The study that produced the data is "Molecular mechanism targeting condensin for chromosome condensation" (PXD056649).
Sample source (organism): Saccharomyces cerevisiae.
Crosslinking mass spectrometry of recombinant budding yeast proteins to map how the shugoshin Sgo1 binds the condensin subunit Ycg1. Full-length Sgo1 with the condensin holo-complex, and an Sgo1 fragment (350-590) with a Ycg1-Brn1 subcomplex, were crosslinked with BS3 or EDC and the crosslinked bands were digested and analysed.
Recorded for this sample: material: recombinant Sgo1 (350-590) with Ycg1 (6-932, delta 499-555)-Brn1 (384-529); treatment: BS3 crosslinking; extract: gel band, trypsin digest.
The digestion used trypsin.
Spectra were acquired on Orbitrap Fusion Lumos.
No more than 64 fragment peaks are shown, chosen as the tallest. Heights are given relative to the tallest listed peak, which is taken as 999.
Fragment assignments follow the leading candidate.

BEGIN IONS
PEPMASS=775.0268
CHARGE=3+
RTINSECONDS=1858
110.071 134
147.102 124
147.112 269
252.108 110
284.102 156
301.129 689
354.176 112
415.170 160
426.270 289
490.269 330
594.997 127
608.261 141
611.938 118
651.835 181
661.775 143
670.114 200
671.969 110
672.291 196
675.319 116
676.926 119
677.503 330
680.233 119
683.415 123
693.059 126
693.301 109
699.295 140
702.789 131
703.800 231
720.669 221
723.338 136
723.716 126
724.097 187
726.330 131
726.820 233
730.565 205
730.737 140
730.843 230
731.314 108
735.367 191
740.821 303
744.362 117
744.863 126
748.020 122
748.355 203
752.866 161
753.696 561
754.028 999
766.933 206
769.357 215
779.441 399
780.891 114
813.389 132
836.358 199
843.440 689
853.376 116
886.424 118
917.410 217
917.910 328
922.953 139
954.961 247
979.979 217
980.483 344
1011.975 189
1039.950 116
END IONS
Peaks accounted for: 147.112 [y1]; 490.269 [y4]; 843.440 [y7]; 744.362 [y12++]; 886.424 [y14++]; 954.961 [y15++]; 1011.975 [y16++]; 720.669 [y17+++]; 301.129 [b2]; 415.170 [b3]; 699.295 [b5]; 836.358 [b6]; 608.261 [b9++]; 672.291 [b10++]; 740.821 [b11++]; 853.376 [b13++]; 917.410 [b14++]; 426.270 [y4-CH4SO]; 779.441 [y7-CH4SO]; 922.953 [y15-CH4SO++]; 979.979 [y16-CH4SO++]; 753.696 [parent-CH4SO+++]; 769.357 [parent-NH3+++]; 354.176 [internal-PQQ]; 110.071 [Imm-H]; 744.863 [y12++ iso1]; 754.028 [parent-CH4SO+++ iso1]; 917.910 [b14++ iso1]; 980.483 [y16-CH4SO++ iso1]
Best candidate: YHNHFHHNQQHPQQPM[Oxidation]VK (almost certain, 99%)
Modifications: oxidation on M16; Formula: C102H143N35O27S; Theoretical neutral mass: 2322.0613 Da; Precursor error: -1.2 ppm; Matched intensity: 60%; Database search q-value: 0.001; Precursor neutral mass: 2322.059 Da; Residues whose order the peaks leave open: H7-Q9, P12-Q13, P15-V17